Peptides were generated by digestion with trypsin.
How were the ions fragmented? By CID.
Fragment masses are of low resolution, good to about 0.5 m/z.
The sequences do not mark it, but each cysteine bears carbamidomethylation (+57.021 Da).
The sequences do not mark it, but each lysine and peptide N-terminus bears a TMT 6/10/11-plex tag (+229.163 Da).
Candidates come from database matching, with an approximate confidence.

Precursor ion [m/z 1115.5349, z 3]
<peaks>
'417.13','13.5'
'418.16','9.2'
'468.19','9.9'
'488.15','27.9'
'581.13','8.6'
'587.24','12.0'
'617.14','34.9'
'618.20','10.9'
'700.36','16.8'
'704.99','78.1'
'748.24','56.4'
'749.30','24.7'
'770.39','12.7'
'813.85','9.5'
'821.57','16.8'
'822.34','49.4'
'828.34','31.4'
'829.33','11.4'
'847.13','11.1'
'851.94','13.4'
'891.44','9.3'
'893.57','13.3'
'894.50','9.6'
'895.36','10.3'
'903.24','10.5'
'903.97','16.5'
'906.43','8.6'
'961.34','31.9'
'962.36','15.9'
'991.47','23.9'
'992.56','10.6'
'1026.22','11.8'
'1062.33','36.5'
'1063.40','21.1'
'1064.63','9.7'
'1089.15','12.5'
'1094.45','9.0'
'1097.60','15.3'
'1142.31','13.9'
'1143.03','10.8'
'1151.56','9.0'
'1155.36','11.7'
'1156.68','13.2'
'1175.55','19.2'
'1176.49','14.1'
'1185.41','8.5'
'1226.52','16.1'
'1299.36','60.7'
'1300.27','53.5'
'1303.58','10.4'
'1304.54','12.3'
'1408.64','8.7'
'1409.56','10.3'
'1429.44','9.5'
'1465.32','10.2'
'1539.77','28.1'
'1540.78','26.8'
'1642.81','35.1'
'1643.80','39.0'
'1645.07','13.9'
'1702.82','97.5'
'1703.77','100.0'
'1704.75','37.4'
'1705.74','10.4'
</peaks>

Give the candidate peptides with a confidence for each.
EEVLQYCQEMYPELQITNVMEANQR
P(correct): 99%
Could also be: n/a

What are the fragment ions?
417.13 → y3
488.15 → y4 or b2
587.24 → b3
617.14 → y5
618.20 → y5 M+1
700.36 → b4
748.24 → y6
749.30 → y6 M+1
770.39 → b10++
822.34 → y14++
828.34 → b5
851.94 → b11++
891.44 → b12-H2O++
903.24 → y15++
961.34 → y8
962.36 → y8 M+1
991.47 → b6
992.56 → b6 M+1
1062.33 → y9
1063.40 → y9 M+1
1097.60 → y18++
1151.56 → b7
1175.55 → y10
1176.49 → y10 M+1
1299.36 → b19++
1303.58 → y11
1408.64 → b9
1429.44 → y23++ or b21++
1642.81 → y14
1643.80 → y14 M+1
1702.82 → b11
1703.77 → b11 M+1

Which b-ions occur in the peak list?
b3, b4, b5, b6, b7, b9, b10, b11 and b19.

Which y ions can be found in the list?
y3, y5, y6, y8, y9, y10, y11, y14, y15 and y18.

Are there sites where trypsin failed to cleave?
Count: 0.

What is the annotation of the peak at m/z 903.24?
m/z 903.24 is assigned as y15++, that is, the last 15 residues (YPELQITNVMEANQR), charge 2+.